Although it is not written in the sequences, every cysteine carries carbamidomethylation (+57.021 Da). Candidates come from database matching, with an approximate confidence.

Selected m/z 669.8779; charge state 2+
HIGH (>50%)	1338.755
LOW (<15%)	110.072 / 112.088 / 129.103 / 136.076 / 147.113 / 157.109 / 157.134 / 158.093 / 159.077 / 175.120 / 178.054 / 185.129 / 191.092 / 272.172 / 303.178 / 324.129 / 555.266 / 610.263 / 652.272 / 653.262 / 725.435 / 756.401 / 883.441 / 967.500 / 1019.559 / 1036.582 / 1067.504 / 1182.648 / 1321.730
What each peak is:
mz,ion
175.12,y1
303.18,y3
756.40,y8
1182.65,y12
725.44,b7
1036.58,b10
157.11,y1-H2O
158.09,y1-NH3
1019.56,b10-NH3
1338.76,precursor
112.09,immonium R-NH3
Best candidate: REVVVAAPVDAGR (confidence 90%)
Chemical formula: C57H99N19O18
Error: -0.2 ppm
Matched intensity: 78%
Source protein: Gamma-glutamylputrescine oxidoreductase (puuB1, A0ABY3YVJ4)
Residues: 256-268
Taxon: Streptomyces rimosus

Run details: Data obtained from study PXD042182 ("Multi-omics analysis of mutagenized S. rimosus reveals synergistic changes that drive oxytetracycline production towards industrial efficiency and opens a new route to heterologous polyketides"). Organism(s): Streptomyces rimosus subsp. rimosus. Sample conditions: material: cells. Digestion enzyme: trypsin. Instrument for these spectra: Q Exactive HF. The peak lists were processed by MaxQuant, which moves fragments of known charge to their 1+ m/z.